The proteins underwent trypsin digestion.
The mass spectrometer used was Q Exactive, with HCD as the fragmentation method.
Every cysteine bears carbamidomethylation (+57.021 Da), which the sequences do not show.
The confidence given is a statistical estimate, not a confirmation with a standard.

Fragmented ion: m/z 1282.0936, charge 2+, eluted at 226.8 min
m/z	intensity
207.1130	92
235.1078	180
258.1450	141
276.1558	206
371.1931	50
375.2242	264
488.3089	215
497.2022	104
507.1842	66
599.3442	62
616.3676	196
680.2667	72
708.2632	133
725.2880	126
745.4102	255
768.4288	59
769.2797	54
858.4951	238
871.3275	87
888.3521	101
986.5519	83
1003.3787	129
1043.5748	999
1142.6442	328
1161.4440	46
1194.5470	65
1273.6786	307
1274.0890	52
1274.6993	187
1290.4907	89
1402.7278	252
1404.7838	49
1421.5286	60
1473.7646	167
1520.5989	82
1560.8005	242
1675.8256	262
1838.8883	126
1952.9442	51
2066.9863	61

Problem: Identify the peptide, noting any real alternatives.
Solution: YAFDGGNYDSAEMVGQLEQLVEK
Confidence in the match: confident

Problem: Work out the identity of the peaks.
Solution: 207.1130 -> a2, 235.1078 -> b2, 258.1450 -> y2-H2O, 276.1558 -> y2, 371.1931 -> internal-QLE, 375.2242 -> y3, 488.3089 -> y4, 497.2022 -> b4, 599.3442 -> y5-NH3, 616.3676 -> y5, 708.2632 -> b7-NH3, 725.2880 -> b7, 745.4102 -> y6, 858.4951 -> y7, 871.3275 -> b8-NH3, 888.3521 -> b8, 986.5519 -> y8, 1003.3787 -> b9, 1043.5748 -> y9, 1142.6442 -> y10, 1161.4440 -> b11, 1273.6786 -> y11, 1290.4907 -> b12, 1402.7278 -> y12, 1421.5286 -> b13, 1473.7646 -> y13, 1520.5989 -> b14, 1560.8005 -> y14, 1675.8256 -> y15, 1838.8883 -> y16, 1952.9442 -> y17, 2066.9863 -> y19

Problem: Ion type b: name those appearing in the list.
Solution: b2, b4, b7, b8, b9, b11, b12, b13 and b14.

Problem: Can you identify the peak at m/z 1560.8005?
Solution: m/z 1560.8005 is assigned as y14, that is, the last 14 residues (SAEMVGQLEQLVEK), charge 1+.

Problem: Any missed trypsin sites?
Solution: Zero.

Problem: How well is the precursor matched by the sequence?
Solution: m/z calculated: 1282.0865. Resulting error: +5.5 ppm.